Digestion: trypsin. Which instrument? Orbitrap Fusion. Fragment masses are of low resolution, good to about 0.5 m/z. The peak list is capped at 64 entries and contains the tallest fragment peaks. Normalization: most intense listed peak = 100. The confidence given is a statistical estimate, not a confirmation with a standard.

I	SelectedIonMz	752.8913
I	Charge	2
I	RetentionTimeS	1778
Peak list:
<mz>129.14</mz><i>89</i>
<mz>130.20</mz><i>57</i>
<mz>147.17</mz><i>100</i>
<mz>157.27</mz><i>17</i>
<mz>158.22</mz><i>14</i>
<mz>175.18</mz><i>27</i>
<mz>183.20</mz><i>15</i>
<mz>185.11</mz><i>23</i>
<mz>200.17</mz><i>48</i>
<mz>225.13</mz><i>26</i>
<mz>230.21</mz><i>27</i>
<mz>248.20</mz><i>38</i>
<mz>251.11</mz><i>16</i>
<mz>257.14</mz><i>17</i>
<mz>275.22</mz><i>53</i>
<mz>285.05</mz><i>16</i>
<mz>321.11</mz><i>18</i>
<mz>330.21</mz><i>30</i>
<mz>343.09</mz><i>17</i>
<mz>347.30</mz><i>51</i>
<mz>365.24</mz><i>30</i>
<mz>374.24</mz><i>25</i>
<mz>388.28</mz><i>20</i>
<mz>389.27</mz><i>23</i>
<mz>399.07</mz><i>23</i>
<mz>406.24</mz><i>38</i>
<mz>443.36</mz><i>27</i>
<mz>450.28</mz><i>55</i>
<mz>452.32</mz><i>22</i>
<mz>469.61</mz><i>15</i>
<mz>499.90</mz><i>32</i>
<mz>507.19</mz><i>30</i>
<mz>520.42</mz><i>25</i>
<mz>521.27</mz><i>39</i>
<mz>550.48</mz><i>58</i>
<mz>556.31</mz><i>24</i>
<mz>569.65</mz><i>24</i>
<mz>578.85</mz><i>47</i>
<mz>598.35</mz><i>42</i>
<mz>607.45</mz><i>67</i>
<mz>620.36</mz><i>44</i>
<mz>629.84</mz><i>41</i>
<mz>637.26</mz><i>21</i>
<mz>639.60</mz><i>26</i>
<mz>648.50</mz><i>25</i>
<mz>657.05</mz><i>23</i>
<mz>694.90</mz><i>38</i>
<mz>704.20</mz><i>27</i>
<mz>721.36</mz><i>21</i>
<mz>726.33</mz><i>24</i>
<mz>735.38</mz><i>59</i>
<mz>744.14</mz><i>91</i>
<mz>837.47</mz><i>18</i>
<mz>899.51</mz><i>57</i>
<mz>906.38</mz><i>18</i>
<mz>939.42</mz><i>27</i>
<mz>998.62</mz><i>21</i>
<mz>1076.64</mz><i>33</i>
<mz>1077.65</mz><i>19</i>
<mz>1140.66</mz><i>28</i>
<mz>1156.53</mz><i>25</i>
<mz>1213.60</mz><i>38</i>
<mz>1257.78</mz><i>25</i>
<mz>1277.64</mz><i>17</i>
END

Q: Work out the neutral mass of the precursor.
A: From (m/z − 1.00728) × 2 we get 1503.768 Da.

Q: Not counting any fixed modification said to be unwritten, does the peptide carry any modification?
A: No, none.

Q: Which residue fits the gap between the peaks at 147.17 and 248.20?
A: The match is threonine (T): gap 101.03, residue mass 101.05.

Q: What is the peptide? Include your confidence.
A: HFRDLTEVTGTTK
Confidence in the match: almost certain
Alternative assignments: none found

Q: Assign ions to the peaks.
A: {"129.14": "y1-H2O", "147.17": "y1", "230.21": "y2-H2O", "248.20": "y2", "257.14": "a2", "285.05": "b2", "388.28": "y4-H2O", "389.27": "y4-NH3", "406.24": "y4", "450.28": "b7^2+", "499.90": "b8^2+", "507.19": "y5", "550.48": "b9^2+", "556.31": "b4", "578.85": "b10^2+", "735.38": "y7", "744.14": "precursor-H2O^2+", "899.51": "b7", "998.62": "b8", "1156.53": "b10", "1257.78": "b11"}

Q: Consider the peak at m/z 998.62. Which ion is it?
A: The ion observed at m/z 998.62 is b8. It represents the first 8 residues (HFRDLTEV), charge 1+.

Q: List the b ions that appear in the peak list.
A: b2, b4, b7, b8, b9, b10 and b11.